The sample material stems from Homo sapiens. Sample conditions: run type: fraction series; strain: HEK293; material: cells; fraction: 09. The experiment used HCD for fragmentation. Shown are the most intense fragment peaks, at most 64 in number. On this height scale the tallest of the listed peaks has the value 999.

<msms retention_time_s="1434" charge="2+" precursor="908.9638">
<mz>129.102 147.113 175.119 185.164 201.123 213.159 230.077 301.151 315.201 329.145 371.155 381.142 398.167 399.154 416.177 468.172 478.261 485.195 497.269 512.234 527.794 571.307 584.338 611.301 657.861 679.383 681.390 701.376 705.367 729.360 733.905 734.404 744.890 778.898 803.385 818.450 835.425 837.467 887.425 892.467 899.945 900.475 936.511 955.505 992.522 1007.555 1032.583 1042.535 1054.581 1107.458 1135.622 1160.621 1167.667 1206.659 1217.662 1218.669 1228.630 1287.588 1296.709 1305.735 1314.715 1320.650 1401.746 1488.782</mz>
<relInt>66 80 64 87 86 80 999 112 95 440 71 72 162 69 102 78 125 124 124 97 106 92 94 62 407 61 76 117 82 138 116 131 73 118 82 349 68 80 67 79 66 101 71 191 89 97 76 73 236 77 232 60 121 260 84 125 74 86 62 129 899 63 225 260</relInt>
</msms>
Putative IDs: {"DNVSSPGGATIHALHVLE": "99%"}
Modified residues: none
Molecular formula: C78H125N23O27
Precursor error: +0.8 ppm
Bonds covered: 11 of 17
Source protein: Pyrroline-5-carboxylate reductase 1, mitochondrial (PYCR1, P32322)
Measured neutral mass: 1815.913 Da
Peak annotations: {"185.164": "internal VL-CO", "213.159": "internal VL", "230.077": "b2", "301.151": "a3", "329.145": "b3", "398.167": "b4-H2O", "399.154": "b4-NH3", "416.177": "b4", "485.195": "b5-H2O", "497.269": "y4", "657.861": "y13^2", "681.390": "y6", "701.376": "y14^2", "729.360": "b15^2", "744.890": "y15^2", "778.898": "b16^2", "818.450": "y7", "1032.583": "y9", "1217.662": "y12", "1218.669": "y12 13C", "1296.709": "y13-H2O", "1314.715": "y13", "1320.650": "b14", "1401.746": "y14", "1488.782": "y15"}